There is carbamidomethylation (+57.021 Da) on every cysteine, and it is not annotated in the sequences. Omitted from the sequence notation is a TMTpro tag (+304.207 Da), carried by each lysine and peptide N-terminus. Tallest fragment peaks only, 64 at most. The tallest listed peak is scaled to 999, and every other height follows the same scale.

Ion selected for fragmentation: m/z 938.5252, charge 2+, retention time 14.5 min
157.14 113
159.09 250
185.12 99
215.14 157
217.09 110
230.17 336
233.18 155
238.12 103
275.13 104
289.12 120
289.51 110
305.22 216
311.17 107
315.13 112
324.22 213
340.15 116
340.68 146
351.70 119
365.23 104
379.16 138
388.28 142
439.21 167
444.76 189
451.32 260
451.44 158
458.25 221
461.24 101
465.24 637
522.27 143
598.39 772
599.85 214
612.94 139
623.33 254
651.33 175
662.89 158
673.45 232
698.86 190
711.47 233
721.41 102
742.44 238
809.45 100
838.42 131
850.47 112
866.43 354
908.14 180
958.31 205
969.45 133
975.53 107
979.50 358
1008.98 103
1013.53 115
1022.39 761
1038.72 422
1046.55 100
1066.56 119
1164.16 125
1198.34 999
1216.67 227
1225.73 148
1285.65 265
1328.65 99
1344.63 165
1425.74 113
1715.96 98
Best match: CWAGSLWLFK 0.99
Modified residues: only the fixed ones
Elemental formula: C78[13C]14H136N16[15N]4O19S
Theoretical neutral mass: 1875.0362 Da
Mass error: -0.2 ppm
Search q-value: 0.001
Source protein: Methylosome protein WDR77 (WDR77, Q9BQA1)
Measured neutral mass: 1875.036 Da
Stretches of unproven order: A3-S5
Ion assignments:
157.14 113 ?
159.09 250 imm(W)
185.12 99 ?
215.14 157 ?
217.09 110 ?
230.17 336 ?
233.18 155 ?
238.12 103 ?
275.13 104 ?
289.12 120 ?
289.51 110 ?
305.22 216 intact tag
311.17 107 ?
315.13 112 ?
324.22 213 ?
340.15 116 ?
340.68 146 ?
351.70 119 ?
365.23 104 ?
379.16 138 ?
388.28 142 ?
439.21 167 ?
444.76 189 ?
451.32 260 y1
451.44 158 ?
458.25 221 ?
461.24 101 ?
465.24 637 b1
522.27 143 ?
598.39 772 y2
599.85 214 ?
612.94 139 ?
623.33 254 a2
651.33 175 b2
662.89 158 ?
673.45 232 ?
698.86 190 ?
711.47 233 y3
721.41 102 ?
742.44 238 ?
809.45 100 ?
838.42 131 a5
850.47 112 ?
866.43 354 b5
908.14 180 ?
958.31 205 ?
969.45 133 ?
975.53 107 ?
979.50 358 b6
1008.98 103 ?
1013.53 115 ?
1022.39 761 ?
1038.72 422 ?
1046.55 100 ?
1066.56 119 ?
1164.16 125 ?
1198.34 999 ?
1216.67 227 ?
1225.73 148 y8
1285.65 265 ?
1328.65 99 ?
1344.63 165 ?
1425.74 113 b9
1715.96 98 ?

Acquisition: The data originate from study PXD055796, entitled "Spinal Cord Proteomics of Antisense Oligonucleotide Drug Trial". Taxon: Homo sapiens. Conditions of this sample: run type: fraction series; material: spinal cord tissue; extract: high-pH reversed-phase peptide fraction; fraction: 56. Enzyme used for proteolysis: trypsin. The peptide ions were fragmented by HCD; the mass spectrometer was Orbitrap Astral.